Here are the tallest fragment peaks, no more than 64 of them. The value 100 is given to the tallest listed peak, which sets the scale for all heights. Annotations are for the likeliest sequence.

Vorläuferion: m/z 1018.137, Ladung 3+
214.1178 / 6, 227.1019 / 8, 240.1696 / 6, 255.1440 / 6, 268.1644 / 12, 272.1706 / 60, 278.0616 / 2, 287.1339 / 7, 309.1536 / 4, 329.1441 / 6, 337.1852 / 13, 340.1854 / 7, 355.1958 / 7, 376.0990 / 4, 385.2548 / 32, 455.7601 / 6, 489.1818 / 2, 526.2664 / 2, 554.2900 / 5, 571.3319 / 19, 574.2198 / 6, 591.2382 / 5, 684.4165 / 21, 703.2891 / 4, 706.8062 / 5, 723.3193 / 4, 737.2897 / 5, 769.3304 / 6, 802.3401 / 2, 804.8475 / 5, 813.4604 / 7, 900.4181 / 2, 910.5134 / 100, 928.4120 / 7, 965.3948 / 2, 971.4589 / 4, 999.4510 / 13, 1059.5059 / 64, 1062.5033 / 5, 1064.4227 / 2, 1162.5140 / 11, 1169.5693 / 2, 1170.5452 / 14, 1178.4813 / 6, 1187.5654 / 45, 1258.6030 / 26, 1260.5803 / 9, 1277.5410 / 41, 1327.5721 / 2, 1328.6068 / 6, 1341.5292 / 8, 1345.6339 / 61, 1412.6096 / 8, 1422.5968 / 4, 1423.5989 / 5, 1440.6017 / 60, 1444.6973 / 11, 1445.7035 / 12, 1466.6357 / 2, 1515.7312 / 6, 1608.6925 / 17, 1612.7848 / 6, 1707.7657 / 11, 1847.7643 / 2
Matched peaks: 272.1706 is y2 +PR, 385.2548 is y3 +I, 571.3319 is y4 +W, 684.4165 is y5 +L, 813.4604 is y6 +E, 910.5134 is y7 +P, 455.7601 is y7^2, 1059.5059 is y8 +C[Methylthio], 1187.5654 is y9 +Q, 1258.6030 is y10 +A, 1345.6339 is y11 +S, 1444.6973 is y12 +V, 1515.7312 is y13 +A, 1612.7848 is y14 +P, 214.1178 is b2 +VN, 329.1441 is b3 +D, 591.2382 is b5 +FD, 928.4120 is b8 +ISH, 999.4510 is b9 +A, 1162.5140 is b10 +Y, 1277.5410 is b11 +D, 1440.6017 is b12 +Y, 769.3304 is b13^2 +P, 1608.6925 is b14 +A, 804.8475 is b14^2, 1707.7657 is b15 +V, 255.1440 is y2-NH3, 1170.5452 is y9-NH3, 1328.6068 is y11-NH3, 1422.5968 is b12-H2O, 900.4181 is a8, 971.4589 is a9, 1412.6096 is a12, 227.1019 is int PE, 268.1644 is int PAV, 278.0616 is int QC[Methylthio], 287.1339 is int SAQ, 340.1854 is int PEL, 355.1958 is int PAVS, 376.0990 is int C[Methylthio]PE, 489.1818 is int C[Methylthio]PEL, 526.2664 is int PELW, 554.2900 is int PAVSAQ, 1423.5989 is b12-H2O 13C, 1445.7035 is y12 13C
Best hit: VNDFDISHAYDYPAVSAQC[Methylthio]PELWIPR
Match probability: 99%
Also possible: -
Intensity explained: 90%; Bond coverage: 20 of 25; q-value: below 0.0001

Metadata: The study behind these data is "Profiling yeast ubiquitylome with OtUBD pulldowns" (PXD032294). Material from Saccharomyces cerevisiae was analysed. Sample details: material: whole cell lysate, affinity pulldown eluate; medium: YPD; time: mid-exponential phase. Cleavage enzyme: trypsin. Run on Q Exactive.